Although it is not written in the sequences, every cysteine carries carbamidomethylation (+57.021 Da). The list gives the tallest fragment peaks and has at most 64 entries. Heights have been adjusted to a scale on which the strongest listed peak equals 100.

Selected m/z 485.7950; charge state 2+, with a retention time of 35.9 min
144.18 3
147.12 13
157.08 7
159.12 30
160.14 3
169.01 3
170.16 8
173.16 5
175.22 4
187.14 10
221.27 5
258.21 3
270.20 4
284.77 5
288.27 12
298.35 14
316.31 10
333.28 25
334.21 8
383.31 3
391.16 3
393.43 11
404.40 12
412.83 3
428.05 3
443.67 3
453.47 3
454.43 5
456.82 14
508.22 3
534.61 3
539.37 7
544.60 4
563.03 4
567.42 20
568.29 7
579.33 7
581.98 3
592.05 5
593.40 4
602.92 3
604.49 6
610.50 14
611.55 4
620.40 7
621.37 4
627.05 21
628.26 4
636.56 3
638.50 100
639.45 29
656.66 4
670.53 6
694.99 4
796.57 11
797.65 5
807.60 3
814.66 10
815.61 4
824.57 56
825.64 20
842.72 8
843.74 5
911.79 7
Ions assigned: [(147.12, "y1 +K"), (333.28, "y2 +W"), (404.40, "y3 +A"), (604.49, "y5 +SL"), (814.66, "y7 +PL"), (454.43, "b4"), (567.42, "b5 +L"), (638.50, "b6 +A"), (824.57, "b7 +W"), (316.31, "y2-NH3"), (620.40, "b6-H2O"), (807.60, "b7-NH3"), (610.50, "a6"), (796.57, "y7-H2O or a7"), (159.12, "immonium W"), (568.29, "b5 M+1"), (639.45, "b6 M+1"), (815.61, "y7 M+1"), (825.64, "b7 M+1")]
Plausible peptides:
* RPLSLAWK	confident, 99%
Precursor error: -0.6 ppm
Explained intensity: 60%
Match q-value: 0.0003
Measured neutral mass: 969.575 Da

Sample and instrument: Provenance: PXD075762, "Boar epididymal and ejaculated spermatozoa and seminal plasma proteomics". The biological source of the sample is Sus scrofa domesticus. Conditions of this sample: strain: Pietrain; material: epididymal spermatozoa; health: mature fertile; fraction: gel band 16; extract: SDS extraction, SDS-PAGE in-gel tryptic digest. The protease used was trypsin. Acquisition: CID on LTQ Orbitrap Velos. Fragment tolerance: 0.5 m/z.